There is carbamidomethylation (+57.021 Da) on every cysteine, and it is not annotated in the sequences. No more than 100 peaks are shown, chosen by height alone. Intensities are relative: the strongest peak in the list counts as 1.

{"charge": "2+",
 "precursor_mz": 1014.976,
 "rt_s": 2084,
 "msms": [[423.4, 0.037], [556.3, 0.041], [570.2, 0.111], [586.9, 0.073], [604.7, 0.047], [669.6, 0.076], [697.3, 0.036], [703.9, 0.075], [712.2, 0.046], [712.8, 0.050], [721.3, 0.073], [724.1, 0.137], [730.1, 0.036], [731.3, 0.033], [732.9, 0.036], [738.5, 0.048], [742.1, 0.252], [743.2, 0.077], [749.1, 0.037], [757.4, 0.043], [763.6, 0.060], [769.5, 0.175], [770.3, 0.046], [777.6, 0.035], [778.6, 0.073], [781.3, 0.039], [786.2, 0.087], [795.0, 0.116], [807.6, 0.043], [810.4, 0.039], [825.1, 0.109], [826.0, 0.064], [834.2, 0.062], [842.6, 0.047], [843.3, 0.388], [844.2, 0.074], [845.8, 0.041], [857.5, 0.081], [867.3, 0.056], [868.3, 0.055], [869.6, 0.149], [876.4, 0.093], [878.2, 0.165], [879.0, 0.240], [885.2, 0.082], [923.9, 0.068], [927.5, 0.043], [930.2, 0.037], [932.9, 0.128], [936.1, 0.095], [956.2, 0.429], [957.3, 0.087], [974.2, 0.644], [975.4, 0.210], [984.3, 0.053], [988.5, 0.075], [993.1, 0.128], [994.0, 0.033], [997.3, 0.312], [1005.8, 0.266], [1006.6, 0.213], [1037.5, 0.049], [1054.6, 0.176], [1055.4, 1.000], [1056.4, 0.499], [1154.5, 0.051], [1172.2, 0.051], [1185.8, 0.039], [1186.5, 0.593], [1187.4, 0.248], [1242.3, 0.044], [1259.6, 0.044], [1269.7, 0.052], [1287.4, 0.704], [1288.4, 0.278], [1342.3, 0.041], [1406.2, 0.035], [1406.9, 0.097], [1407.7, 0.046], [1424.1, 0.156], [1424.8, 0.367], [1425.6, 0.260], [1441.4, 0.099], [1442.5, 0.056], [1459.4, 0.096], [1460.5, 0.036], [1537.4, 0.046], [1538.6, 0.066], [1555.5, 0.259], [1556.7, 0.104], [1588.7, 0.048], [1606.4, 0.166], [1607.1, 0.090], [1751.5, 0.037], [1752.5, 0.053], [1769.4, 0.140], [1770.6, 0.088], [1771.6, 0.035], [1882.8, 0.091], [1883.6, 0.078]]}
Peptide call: TGDAEMHTMPTSTVFYLK - firm
PTMs: none | Matched intensity: 67% | Backbone bonds with an ion: 12 of 17 | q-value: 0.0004 | From protein: Oligopeptide transport system substrate-binding protein (C8U37_10833, A0A2T5IKW5) | Observed mass: 2027.937 Da
What each peak is:
* 570.2 = y4
* 712.8 = y12(2+)
* 724.1 = b7-18
* 742.1 = b7
* 743.2 = b7 iso1
* 769.5 = y13-18(2+)
* 825.1 = b8-18
* 826.0 = b8-18 iso1
* 843.3 = b8
* 844.2 = b8 iso1
* 857.5 = y7
* 878.2 = y15(2+)
* 936.1 = y16(2+)
* 956.2 = b9-18
* 957.3 = b9-18 iso1
* 974.2 = b9
* 975.4 = b9 iso1
* 1005.8 = p-18(2+)
* 1037.5 = y9-18
* 1055.4 = y9
* 1056.4 = y9 iso1
* 1172.2 = b11
* 1186.5 = y10
* 1187.4 = y10 iso1
* 1287.4 = y11
* 1288.4 = y11 iso1
* 1342.3 = b13-18
* 1407.7 = y12-17
* 1424.8 = y12
* 1425.6 = y12 iso1
* 1441.4 = b14-18
* 1442.5 = b14-18 iso1
* 1459.4 = b14
* 1460.5 = b14 iso1
* 1538.6 = y13-17
* 1555.5 = y13
* 1588.7 = b15-18
* 1606.4 = b15
* 1751.5 = b16-18
* 1769.4 = b16
* 1882.8 = b17
* 1883.6 = b17 iso1

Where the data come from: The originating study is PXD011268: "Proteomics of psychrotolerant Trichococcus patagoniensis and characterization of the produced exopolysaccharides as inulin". This one is from Trichococcus patagoniensis. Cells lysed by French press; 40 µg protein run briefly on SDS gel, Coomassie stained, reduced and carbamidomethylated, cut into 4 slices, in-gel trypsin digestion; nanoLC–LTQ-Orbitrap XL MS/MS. Protease for the digest: trypsin. The experiment used CID for fragmentation. Fragments were measured at unit resolution, so match them within 0.5 m/z.